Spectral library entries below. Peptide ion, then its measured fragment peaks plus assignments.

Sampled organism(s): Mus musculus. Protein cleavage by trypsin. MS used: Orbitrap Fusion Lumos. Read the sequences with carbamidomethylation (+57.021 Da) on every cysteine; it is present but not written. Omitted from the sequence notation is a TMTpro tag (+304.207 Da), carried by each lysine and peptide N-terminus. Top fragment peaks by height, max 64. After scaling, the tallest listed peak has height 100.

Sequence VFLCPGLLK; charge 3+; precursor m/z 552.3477
110.0720 3
116.0172 9
120.0813 17 F immonium
136.0763 3
143.1186 3
155.0822 56 int PG
159.0918 2
173.1504 2
175.1198 3
183.1133 2
199.1812 4
230.1714 24
233.1818 3
240.1717 12
248.1954 2
258.0919 2 int CP
261.1588 1 int FL
268.1664 22 int PGL
276.1780 1
282.7054 2 y2^2
298.0858 1
305.2165 21 tag ion
315.1138 10 int CPG
323.2206 1
330.1831 1
332.7214 4
335.2394 2
353.2554 3
367.2356 3
376.2917 18 a1
381.2574 2
388.2889 6
393.7170 1
403.2853 3
404.2850 79 b1
416.2879 4 y5^2
450.3186 4
451.3222 100 y1
452.3350 9
507.3604 2
508.3456 4
523.3587 11 a2
534.3562 3
550.3553 6
563.4029 4
564.4064 76 y2
574.4067 1
617.4000 2
636.4444 17 a3
642.7484 2
662.4274 1
663.4430 4
664.4384 98 b3
677.4896 13 y3
681.4684 5
733.4598 18
734.5119 24 y4
786.5414 2
796.4742 16 a4
824.4689 45 b4
831.5660 21 y5
917.4705 2
949.5887 1
978.5471 14 b6
Certainty: very strong

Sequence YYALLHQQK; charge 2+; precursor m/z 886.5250
110.0716 10 H immonium
136.0757 8 Y immonium
158.0929 12
159.0759 11
159.0925 13
175.1196 48
230.1119 8
230.1716 24
233.1376 8
249.1599 6
251.1477 8
269.1246 7
276.1354 8
287.1374 7
305.2150 19 tag ion
327.1466 5
334.1508 9
344.1714 32
361.1980 15
362.1769 10
379.2049 10
388.2889 7
440.2854 16 a1
451.3216 24 y1
468.2798 32 b1
491.2407 17
498.2806 12
508.2628 16
509.2489 7
526.2742 9
548.3749 24
562.3520 6 y2-NH3
579.3809 17 y2
603.3466 7 a2
631.3436 30 b2
636.3287 6
674.3849 7 a3
684.3561 14
689.4117 8
690.4045 14
694.3449 6
702.3806 57 b3
707.4409 21 y3
712.3533 9
730.3639 6
783.4199 7
787.4745 9 a4
794.3948 7
815.4649 63 b4
824.4215 11
826.4386 12
842.4388 29
844.4990 36 y4
851.4255 7
852.4100 14
868.4472 30
869.4390 100
928.5498 44 b5
957.5831 11 y5
1065.6086 14 b6
1070.6698 6 y6
1193.6630 8 b7
1615.9011 10
1616.9065 15
Certainty: very strong

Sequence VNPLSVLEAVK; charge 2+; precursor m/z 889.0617
110.0719 6
120.0813 6
173.1509 6
183.1500 6 int PL-CO
211.1447 5 int PL
212.1040 4 int NP
230.1716 43
233.1814 6
243.1352 6 int LE
280.1682 6 int PLS-H2O
298.1781 8 int PLS
305.2159 39 tag ion
308.1622 4
314.1736 4 int LEA
325.1883 8 int NPL
376.2898 47 a1
379.2387 6
388.2901 7
394.2095 7
397.2483 5 int PLSV
399.2473 4
404.2847 81 b1
412.2187 5 int NPLS
451.3226 67 y1
465.3042 4
476.2472 4
490.3309 13 a2
493.2792 9
510.3315 5 int PLSVL
518.3284 100 b2
550.3923 31 y2
615.3805 16 b3
621.4295 37 y3
624.3748 4
639.3809 5
692.4001 4
700.4708 19 a4
710.4144 8
711.4341 4 b4-NH3
728.4644 34 b4
732.4611 10 y4-H2O
750.4708 30 y4
787.5043 8 a5
797.4842 27 b5-H2O
815.4957 45 b5
824.4626 5
863.5547 38 y5
868.5605 5
886.5724 6 a6
896.5566 23 b6-H2O
914.5663 22 b6
962.6299 11 y6
1027.6611 19 b7
1049.6592 19 y7
1103.6799 4
1156.6951 19 b8
1227.7238 18 b9
1259.7938 18 y9
1318.7834 4
1326.8033 7 b10
1373.8540 7
1615.9747 4
1621.0055 11
1622.0040 13
Certainty: very strong

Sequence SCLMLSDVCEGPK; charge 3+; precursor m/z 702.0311
102.0555 8 E immonium
104.0532 28 M immonium
110.0720 17
120.0814 13
136.0763 53
159.0928 7
171.0777 8
175.1196 29
195.1147 8
199.1088 6
201.1251 10 int LS
211.0098 7
219.1137 46
227.1049 13
230.1717 17
262.0876 12 int CE-CO
267.1176 19
274.6917 24 y2^2
288.2042 31
290.0822 11 int CE
298.1413 10 int LSD-H2O
305.2157 16 tag ion
316.1515 6 int LSD
333.1848 9
347.1030 14 int CEG
356.1465 7
388.2956 7
404.2873 9
426.2505 9
451.3213 44 y1
513.2819 19
517.3713 10
524.2805 7 a2
548.3747 48 y2
552.2779 34 b2
604.8224 15
605.4014 50 y3
612.3471 12
616.4399 9
631.3904 12
637.3738 16 a3
653.3463 52
663.3275 7
665.3630 100 b3
706.8965 11
716.4282 10 y4-H2O
734.4449 15 y4
740.4090 16
768.4131 12 a4
796.4044 98 b4
853.4924 14
877.3752 11
894.4712 9 y5
909.4889 17 b5
930.8666 6
982.5371 25
1037.4070 13
1108.4313 28
1111.5531 50 b7
1112.5739 15
1208.6309 48
1209.6173 30
1239.4725 8
1305.6895 11
Certainty: very strong